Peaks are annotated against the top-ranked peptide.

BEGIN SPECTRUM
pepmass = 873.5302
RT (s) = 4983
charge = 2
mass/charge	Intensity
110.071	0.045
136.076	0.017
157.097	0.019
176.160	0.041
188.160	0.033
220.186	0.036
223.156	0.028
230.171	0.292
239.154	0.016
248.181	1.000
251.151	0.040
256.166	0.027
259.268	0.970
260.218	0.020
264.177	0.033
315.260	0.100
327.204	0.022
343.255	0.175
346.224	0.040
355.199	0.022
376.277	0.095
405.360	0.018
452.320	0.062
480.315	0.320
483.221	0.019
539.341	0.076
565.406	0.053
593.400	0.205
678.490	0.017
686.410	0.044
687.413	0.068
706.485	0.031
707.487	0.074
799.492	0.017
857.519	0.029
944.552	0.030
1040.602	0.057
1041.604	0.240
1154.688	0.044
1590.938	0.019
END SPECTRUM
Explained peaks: {"110.071": "imm H", "136.076": "imm Y", "230.171": "tag ion", "315.260": "a1", "343.255": "b1", "355.199": "int(IPSG)", "376.277": "y1", "452.320": "a2", "480.315": "b2", "539.341": "y2", "565.406": "a3", "593.400": "b3", "678.490": "a4", "686.410": "y3", "706.485": "b4", "799.492": "y4", "1040.602": "y7"}
Leading candidate: (tmt)-LHLIPSGIFYK(tmt) (0.90)
Elemental formula: C80[13C]8H138N16[15N]2O18 | Precursor error: -10.7 ppm | Intensity explained: 36% | Protein: Adenylosuccinate synthetase (purA, P29726) | Species: Bacillus subtilis | Order not fixed by the main ion series: P5-G7

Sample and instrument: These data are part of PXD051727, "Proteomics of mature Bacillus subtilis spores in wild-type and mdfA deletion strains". organism=Bacillus subtilis PY79. Sample details: strain: PY79; material: mature spores; extract: high pH reversed-phase peptide fraction; fraction: 8. Protease used: trypsin. The mass spectrometer used for acquisition was Orbitrap Fusion.